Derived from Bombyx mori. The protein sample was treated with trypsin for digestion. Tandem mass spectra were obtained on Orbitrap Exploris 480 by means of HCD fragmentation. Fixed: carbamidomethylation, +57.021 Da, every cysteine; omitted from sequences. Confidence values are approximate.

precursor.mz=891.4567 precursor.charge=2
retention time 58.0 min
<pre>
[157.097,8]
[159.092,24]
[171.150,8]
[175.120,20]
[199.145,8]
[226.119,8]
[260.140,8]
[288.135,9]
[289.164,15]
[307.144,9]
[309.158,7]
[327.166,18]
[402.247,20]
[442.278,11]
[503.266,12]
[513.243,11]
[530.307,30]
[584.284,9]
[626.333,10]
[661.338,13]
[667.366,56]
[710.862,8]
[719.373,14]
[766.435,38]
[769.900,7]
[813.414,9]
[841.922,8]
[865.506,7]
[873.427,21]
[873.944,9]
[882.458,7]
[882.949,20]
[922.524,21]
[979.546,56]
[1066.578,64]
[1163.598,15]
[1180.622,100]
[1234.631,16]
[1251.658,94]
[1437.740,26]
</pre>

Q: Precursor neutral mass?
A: 1780.899 Da [(m/z − 1.00728) × 2].

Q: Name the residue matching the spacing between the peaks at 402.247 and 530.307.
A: Gap 128.060: glutamine (Q), residue mass 128.059.

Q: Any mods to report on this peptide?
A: The answer is no.

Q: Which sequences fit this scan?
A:
1. VGSTWANSGGVVHQLNR	secure

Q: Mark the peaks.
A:
157.097 b2
159.092 Imm-W
171.150 VV-CO internal
175.120 y1
199.145 VV internal
226.119 b3-H2O
260.140 TW-CO internal
288.135 TW internal
289.164 y2
327.166 b4-H2O
402.247 y3
513.243 b5-H2O
530.307 y4
584.284 b6-H2O
626.333 y12++
667.366 y5
710.862 y13-NH3++
719.373 y13++
766.435 y6
769.900 y14++
813.414 y15++
841.922 y16++
865.506 y7
882.458 prec-H2O++
882.949 prec-NH3++
922.524 y8
979.546 y9
1066.578 y10
1163.598 y11-NH3
1180.622 y11
1234.631 y12-NH3
1251.658 y12
1437.740 y13